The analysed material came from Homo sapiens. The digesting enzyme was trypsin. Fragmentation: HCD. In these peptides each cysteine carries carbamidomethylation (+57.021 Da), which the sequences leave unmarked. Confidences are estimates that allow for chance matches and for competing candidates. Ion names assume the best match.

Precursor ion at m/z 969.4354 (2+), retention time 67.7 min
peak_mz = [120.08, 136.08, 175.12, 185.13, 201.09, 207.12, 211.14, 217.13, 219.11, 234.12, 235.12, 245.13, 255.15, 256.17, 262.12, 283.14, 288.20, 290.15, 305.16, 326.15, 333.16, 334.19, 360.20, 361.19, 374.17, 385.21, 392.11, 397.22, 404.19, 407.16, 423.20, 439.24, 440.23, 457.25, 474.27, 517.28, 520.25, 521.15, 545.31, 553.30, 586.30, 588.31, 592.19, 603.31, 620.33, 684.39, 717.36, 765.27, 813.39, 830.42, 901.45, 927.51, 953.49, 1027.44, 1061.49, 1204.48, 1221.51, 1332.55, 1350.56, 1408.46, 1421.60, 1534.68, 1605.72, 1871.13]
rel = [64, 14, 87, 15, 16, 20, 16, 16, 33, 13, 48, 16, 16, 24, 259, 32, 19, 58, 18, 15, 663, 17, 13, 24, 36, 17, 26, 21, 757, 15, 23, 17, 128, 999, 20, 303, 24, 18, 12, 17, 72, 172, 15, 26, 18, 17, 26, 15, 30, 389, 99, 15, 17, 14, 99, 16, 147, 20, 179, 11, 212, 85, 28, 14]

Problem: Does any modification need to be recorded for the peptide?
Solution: Yes. Modification list: carbamylation on the N-terminus.

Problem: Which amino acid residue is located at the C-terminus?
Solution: The residue is arginine (R).

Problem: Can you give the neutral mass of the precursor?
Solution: 1936.856 Da, i.e. (m/z − 1.00728) × 2.

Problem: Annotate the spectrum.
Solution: 175.12: y1, 360.20: y3, 457.25: y4, 586.30: y5, 830.42: y7, 901.45: y8, 1061.49: y9, 1221.51: y10, 1350.56: y11, 1421.60: y12, 1534.68: y13, 1605.72: y14, 262.12: b2, 333.16: b3, 404.19: b4, 517.28: b5, 588.31: b6, 717.36: b7, 439.24: y4-H2O, 440.23: y4-NH3, 813.39: y7-NH3, 1204.48: y10-NH3, 1332.55: y11-H2O, 234.12: a2, 305.16: a3, 185.13: internal-AL, 201.09: internal-AE, 217.13: internal-PF-CO, 219.11: internal-FA, 245.13: internal-PF, 256.17: internal-AAL, 283.14: internal-PGQ, 290.15: internal-FAA, 374.17: internal-PFE, 385.21: internal-ALAE, 392.11: internal-CCA, 521.15: internal-AECC, 120.08: imm. F

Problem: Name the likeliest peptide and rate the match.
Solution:
- [+43.0058]-AFAALAECCAPFEPGQR, 0.99

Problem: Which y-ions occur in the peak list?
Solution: y1, y3, y4, y5, y7, y8, y9, y10, y11, y12, y13 and y14.

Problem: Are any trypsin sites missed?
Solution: The peptide contains none.

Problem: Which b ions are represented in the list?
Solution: b2, b3, b4, b5, b6 and b7.